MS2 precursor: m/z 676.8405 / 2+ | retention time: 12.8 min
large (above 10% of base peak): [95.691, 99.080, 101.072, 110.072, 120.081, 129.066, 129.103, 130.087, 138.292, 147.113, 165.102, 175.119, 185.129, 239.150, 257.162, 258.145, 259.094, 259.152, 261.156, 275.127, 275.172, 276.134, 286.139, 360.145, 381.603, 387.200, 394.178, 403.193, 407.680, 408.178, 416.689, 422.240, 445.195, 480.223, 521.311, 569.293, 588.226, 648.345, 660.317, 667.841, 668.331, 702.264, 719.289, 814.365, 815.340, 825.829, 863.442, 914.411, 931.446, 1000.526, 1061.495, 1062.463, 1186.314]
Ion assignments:
a1 101.072
imm. H 110.072
imm. F 120.081
y1-H2O 129.103
y1-NH3 130.087
y1 147.113
y2-H2O 257.162
y2-NH3 258.145
int(HH) 275.127
y2 275.172
int(FQ) 276.134
b6 2+ 360.145
b7-H2O 2+ 407.680
b7-NH3 2+ 408.178
b7 2+ 416.689
y3 422.240
int(HDNI) 480.223
y4 521.311
y9 2+ 569.293
b5-NH3 588.226
parent-H2O 2+ 667.841
parent-NH3 2+ 668.331
b6-NH3 702.264
b6 719.289
b7-H2O 814.365
b7-NH3 815.340
b8-NH3 914.411
b8 931.446
y8 1000.526
b9-NH3 1061.495
Assignment: QSHHDNIVFQK (confidence 0.99)
PTMs: none
Elemental formula: C59H89N19O18
Monoisotopic mass: 1351.6633 Da
Explained intensity: 74%
Backbone bonds with an ion: 7 of 10
Order not fixed by the main ion series: Q1-S2, H4-N6

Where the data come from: Digestion enzyme: trypsin. For these spectra the fragmentation method was HCD.